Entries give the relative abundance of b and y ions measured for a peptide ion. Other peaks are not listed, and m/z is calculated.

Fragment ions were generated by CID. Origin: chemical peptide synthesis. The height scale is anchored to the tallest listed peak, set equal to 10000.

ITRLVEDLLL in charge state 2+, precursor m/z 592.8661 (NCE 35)
245.19; 600 [y2] / 358.27; 200 [y3] / 371.24; 100 [b3] / 414.23; 200 [b7^2] / 470.78; 3601 [b8^2]
473.30; 200 [y4] / 484.32; 100 [b4] / 527.32; 10000 [b9^2] / 583.39; 700 [b5] / 602.34; 200 [y5]
712.44; 600 [b6] / 827.46; 600 [b7] / 940.55; 3899 [b8] / 1053.63; 900 [b9]

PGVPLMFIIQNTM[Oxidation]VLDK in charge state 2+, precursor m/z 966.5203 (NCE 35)
375.22; 1064 [y3] / 464.29; 745 [b5] / 474.29; 851 [y4] / 595.33; 1595 [b6] / 621.33; 532 [y5]
669.36; 213 [y11^2] / 722.38; 745 [y6] / 734.88; 638 [y12^2] / 742.40; 2021 [b7] / 791.42; 319 [y13^2]
836.42; 2446 [y7] / 839.95; 10000 [y14^2] / 855.48; 3191 [b8] / 889.48; 1383 [y15^2] / 917.99; 319 [y16^2]
968.56; 106 [b9] / 1077.56; 5107 [y9] / 1096.62; 1170 [b10] / 1190.64; 3086 [y10] / 1210.67; 532 [b11]
1311.71; 319 [b12] / 1337.71; 3191 [y11] / 1458.75; 425 [b13] / 1468.75; 1595 [y12] / 1557.82; 745 [b14]
1581.84; 425 [y13] / 1670.90; 958 [b15] / 1678.89; 2234 [y14] / 1785.93; 638 [b16]

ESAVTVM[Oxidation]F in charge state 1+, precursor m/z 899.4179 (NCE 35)
288.12; 298 [b3] / 313.12; 4775 [y2] / 387.19; 597 [b4] / 412.19; 3730 [y3] / 488.24; 1194 [b5]
513.24; 7017 [y4] / 587.30; 10000 [b6] / 612.31; 2686 [y5] / 683.34; 2388 [y6] / 734.34; 8208 [b7]
770.38; 298 [y7]

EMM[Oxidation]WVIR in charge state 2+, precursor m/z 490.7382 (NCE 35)
175.12; 4199 [y1] / 261.09; 300 [b2] / 288.20; 10000 [y2] / 360.70; 2300 [y5^2] / 387.27; 5098 [y3]
408.13; 300 [b3] / 426.22; 200 [y6^2] / 573.35; 5498 [y4] / 693.27; 300 [b5] / 720.39; 900 [y5]
806.36; 300 [b6]

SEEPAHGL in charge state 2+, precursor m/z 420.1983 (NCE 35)
189.12; 3301 [y2] / 199.11; 400 [y4^2] / 217.08; 7500 [b2] / 312.16; 300 [y6^2] / 326.18; 400 [y3]
346.12; 3799 [b3] / 354.65; 100 [b7^2] / 376.68; 400 [y7^2] / 397.22; 800 [y4] / 494.27; 8501 [y5]
514.21; 200 [b5] / 623.31; 10000 [y6] / 651.27; 200 [b6]

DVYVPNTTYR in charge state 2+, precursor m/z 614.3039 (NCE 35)
215.10; 400 [b2] / 376.19; 400 [y6^2] / 378.17; 3000 [b3] / 477.23; 4500 [b4] / 507.26; 1801 [y8^2]
751.37; 10000 [y6] / 850.44; 1200 [y7] / 890.43; 100 [b8] / 1013.51; 1500 [y8]